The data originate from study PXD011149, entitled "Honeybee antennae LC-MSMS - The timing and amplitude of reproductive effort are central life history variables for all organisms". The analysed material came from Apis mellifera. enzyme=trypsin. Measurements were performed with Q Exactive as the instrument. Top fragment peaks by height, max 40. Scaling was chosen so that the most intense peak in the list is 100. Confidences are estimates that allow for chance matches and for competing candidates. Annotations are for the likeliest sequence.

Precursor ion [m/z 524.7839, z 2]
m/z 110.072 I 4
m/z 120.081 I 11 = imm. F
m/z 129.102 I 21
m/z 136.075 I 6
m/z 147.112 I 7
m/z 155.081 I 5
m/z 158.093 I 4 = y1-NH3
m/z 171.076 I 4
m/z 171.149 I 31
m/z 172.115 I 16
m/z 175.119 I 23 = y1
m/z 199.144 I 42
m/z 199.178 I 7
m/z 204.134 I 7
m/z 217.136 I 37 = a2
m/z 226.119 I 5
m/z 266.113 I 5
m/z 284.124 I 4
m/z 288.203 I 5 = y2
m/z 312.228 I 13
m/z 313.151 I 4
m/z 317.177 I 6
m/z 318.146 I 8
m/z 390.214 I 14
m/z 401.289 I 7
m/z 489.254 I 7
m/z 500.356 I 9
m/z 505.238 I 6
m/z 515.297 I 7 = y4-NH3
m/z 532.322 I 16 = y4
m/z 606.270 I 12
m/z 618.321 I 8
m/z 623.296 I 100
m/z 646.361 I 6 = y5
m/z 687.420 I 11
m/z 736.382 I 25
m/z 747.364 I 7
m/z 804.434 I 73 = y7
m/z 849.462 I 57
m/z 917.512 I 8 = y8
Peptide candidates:
* MISANPFLR, 0.99
Modifications: none; Molecular formula: C47H77N13O12S; Explained intensity: 29%; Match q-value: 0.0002; Source protein: Ubiquilin-like protein (410054, A0A7M7GRK2); Location: 352-360